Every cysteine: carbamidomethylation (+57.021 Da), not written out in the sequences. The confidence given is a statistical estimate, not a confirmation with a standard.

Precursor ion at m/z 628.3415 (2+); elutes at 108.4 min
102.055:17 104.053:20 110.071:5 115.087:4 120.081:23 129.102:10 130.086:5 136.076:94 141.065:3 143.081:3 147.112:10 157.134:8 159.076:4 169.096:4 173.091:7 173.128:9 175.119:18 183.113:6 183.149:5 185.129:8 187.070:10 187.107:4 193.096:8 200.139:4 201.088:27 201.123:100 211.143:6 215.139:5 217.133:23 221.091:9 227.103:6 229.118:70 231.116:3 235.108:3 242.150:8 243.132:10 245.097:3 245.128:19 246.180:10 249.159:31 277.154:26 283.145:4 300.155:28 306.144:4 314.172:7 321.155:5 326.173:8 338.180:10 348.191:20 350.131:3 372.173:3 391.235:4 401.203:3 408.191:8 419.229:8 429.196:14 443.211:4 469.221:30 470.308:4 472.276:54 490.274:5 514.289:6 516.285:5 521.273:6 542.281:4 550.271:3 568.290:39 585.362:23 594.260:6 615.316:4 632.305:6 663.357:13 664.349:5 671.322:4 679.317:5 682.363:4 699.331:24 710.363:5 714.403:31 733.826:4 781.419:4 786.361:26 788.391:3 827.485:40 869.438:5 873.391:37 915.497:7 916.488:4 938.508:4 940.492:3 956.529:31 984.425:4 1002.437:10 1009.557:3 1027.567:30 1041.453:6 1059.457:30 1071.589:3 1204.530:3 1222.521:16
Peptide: DLAELELPEVK
Conf.: very high, 99%
Mods: none; Formula: C56H94N12O20; Calculated mass: 1254.6707 Da; Precursor error: -1.8 ppm; Backbone bonds with an ion: 8 of 10; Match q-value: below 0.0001; Observed mass: 1254.668 Da
Peak annotations: imm(E) (102.055) | y1-H2O (129.102) | y1-NH3 (130.086) | y1 (147.112) | a2 (201.123) | b2 (229.118) | y2 (246.180) | b3 (300.155) | internal LAE (314.172) | internal PEV (326.173) | internal ELE (372.173) | a4 (401.203) | b4 (429.196) | internal AELE (443.211) | y4 (472.276) | y9^2+ (514.289) | b5 (542.281) | y5 (585.362) | b6 (671.322) | y6 (714.403) | y7 (827.485) | y8-H2O (938.508) | y8 (956.529) | y9-H2O (1009.557) | y9 (1027.567)
Probably mixed in: LYAAPFYGESSMVMYR, charge 3, m/z 628.96; its peaks: y1 (175.119) | b2 (277.154) | y2 (338.180) | b3 (348.191) | b4 (419.229) | y3 (469.221) | b5 (516.285) | y4 (568.290) | y5 (699.331) | y6 (786.361) | y7 (873.391) | y8 (1002.437) | y9 (1059.457) | y10 (1222.521)

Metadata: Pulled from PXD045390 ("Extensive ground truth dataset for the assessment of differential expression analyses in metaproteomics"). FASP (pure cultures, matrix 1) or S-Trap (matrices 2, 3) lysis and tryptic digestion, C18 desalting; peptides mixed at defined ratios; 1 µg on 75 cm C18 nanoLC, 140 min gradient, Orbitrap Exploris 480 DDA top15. Enzyme: trypsin. The instrument in this experiment was Orbitrap Exploris 480; ions were fragmented by HCD.